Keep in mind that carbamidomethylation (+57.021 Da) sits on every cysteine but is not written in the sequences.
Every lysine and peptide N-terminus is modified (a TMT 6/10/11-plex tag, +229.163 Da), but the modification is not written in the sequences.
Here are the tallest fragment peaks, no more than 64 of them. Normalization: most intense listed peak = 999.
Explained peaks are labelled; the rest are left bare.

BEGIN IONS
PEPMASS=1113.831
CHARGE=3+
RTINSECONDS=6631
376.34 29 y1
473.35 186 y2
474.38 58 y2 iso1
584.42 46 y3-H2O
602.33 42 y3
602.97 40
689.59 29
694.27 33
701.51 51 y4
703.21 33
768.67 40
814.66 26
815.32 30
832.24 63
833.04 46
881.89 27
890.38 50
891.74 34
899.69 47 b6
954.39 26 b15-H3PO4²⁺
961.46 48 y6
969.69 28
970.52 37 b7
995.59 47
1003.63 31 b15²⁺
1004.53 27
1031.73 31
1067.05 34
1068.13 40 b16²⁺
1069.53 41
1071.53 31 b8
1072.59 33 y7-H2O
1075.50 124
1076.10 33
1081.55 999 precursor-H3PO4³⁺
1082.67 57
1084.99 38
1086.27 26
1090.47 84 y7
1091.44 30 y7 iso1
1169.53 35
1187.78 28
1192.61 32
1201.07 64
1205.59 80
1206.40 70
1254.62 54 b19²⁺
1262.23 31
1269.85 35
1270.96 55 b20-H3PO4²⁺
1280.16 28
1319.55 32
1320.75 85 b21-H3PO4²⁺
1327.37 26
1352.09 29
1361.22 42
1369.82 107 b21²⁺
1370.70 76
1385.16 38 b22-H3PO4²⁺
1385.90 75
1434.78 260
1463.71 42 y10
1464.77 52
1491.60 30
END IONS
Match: ETQTPLATHQS(+79.97)EEDEEDEEMVEPK
Match confidence: strong, 90%
Next best: ETQTPLAT(+79.97)HQSEEDEEDEEMVEPK (very weak, 10%)
Positional isomers that this scan does not fully resolve.
Modified residues: phosphorylation on S11
Elemental formula: C130[13C]8H218N31[15N]2O58PS
Calculated monoisotopic mass: 3338.4791 Da
Organism: Mus musculus
Observed mass: 3338.471 Da
Stretches of unproven order: E1-L6, H9-D14

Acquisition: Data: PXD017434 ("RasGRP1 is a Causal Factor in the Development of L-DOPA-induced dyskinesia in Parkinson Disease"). Taxon: Mus musculus. Recorded for this sample: material: striatum; treatment: L-DOPA; extract: phosphopeptide enrichment (Fe-NTA). The proteins had been digested by trypsin. Instrument = Orbitrap Fusion; fragmentation = CID. Fragments were measured at unit resolution, so match them within 0.5 m/z.